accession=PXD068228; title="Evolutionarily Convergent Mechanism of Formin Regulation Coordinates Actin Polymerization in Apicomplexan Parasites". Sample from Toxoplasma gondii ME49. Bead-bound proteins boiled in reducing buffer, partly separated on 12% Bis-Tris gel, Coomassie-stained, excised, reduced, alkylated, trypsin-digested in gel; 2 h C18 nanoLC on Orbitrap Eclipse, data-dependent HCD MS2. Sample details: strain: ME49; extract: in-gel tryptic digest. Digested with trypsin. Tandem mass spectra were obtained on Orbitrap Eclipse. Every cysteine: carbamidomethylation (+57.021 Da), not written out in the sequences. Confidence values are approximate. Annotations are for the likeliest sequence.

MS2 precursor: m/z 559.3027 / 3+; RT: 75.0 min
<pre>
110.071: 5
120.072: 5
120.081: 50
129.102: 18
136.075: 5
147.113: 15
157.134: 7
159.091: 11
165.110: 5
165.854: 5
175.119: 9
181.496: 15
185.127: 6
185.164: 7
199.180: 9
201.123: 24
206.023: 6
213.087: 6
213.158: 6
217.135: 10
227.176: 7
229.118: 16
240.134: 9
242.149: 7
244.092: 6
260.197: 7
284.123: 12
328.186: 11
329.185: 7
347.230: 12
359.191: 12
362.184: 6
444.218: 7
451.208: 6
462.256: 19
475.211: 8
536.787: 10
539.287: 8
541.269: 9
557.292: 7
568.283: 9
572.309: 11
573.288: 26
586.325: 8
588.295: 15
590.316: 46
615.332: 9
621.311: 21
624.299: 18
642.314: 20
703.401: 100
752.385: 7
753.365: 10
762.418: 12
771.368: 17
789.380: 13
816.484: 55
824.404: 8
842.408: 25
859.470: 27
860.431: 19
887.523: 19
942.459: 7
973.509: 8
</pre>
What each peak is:
ion	m/z
y1 +K	147.113
y2 +L	260.197
y3 +S	347.230
y4 +D	462.256
y5 +Q	590.316
y6 +I	703.401
y7 +L	816.484
y8 +A	887.523
b3 +EKT	359.191
b6 +PAD	642.314
b7 +F	789.380
b9 +AL	973.509
y1-H2O	129.102
y3-H2O^2+	165.110
y5-H2O	572.309
y5-NH3	573.288
b2-H2O	240.134
b6-H2O	624.299
b7-H2O	771.368
b8-H2O	842.408
internal AL-CO	157.134
internal AL	185.127
internal LI-CO	199.180
internal SL	201.123
internal LI	227.176
internal IQ	242.149
internal QD	244.092
internal PAD	284.123
imm. F	120.081
Sequence: EKTPADFALIQDSLK (confidence 99%)
Mods: none; Monoisotopic mass: 1674.8829 Da; Explained intensity: 63%; Stretches of unproven order: E1-T3, P4-D6